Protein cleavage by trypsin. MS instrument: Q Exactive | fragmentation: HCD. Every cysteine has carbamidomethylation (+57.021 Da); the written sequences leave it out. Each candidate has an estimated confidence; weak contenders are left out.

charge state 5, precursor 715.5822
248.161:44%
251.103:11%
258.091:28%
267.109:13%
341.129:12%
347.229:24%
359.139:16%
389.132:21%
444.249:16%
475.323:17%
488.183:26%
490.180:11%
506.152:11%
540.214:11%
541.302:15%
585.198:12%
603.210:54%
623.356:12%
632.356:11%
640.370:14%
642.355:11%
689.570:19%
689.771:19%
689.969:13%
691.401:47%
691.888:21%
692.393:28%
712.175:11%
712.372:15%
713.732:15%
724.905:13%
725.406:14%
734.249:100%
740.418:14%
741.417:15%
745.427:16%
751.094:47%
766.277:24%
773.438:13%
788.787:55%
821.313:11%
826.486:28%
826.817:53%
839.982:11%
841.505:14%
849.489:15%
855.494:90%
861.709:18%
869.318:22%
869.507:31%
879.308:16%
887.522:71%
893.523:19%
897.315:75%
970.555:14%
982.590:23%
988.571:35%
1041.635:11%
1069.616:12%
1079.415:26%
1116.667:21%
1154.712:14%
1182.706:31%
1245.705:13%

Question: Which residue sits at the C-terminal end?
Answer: It is lysine (K).

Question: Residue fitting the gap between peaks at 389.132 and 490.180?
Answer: A residue mass of 101.048, that of threonine (T), matches the observed gap of 101.048.

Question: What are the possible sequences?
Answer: {"MPCTEDYLSLILNRLCVLHEKTPVSEKVTK": "99%"}

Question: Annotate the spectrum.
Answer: b6 at 734.249, y22+++ at 855.494, b7 at 897.315, y8 at 887.522, y20+++ at 788.787, internal PCTED at 603.210, y21+++ 13C at 826.817, y19+++ at 751.094, y6 at 691.401, y2 at 248.161, y9 at 988.571, y8-H2O at 869.507, y12++ 13C at 692.393, y21+++ at 826.486, internal PC at 258.091, internal PCTE at 488.183, b9-H2O at 1079.415, internal PCTEDY at 766.277, y3 at 347.229, a7 at 869.318, b3 at 389.132, y10 at 1116.667, y12++ at 691.888, y4 at 475.323, internal VSEK at 444.249, b7-H2O at 879.308, internal PCT at 359.139, internal PVSEK at 541.302, prec-NH3^5 13C at 712.372, y9-H2O at 970.555, internal PVSEKV at 640.370, y7-NH3 at 773.438, y11 at 1245.705, internal HE at 267.109, internal PCT-H2O at 341.129, y11++ at 623.356, b4 at 490.180, internal CTED at 506.152, prec-NH3^5 at 712.175

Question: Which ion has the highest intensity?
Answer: m/z: 734.249 | Ion: b6 | Description: the first 6 residues (MPCTED), charge 1+

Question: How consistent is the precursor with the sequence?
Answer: The error is +9.5 ppm relative to the theoretical m/z of 715.5754.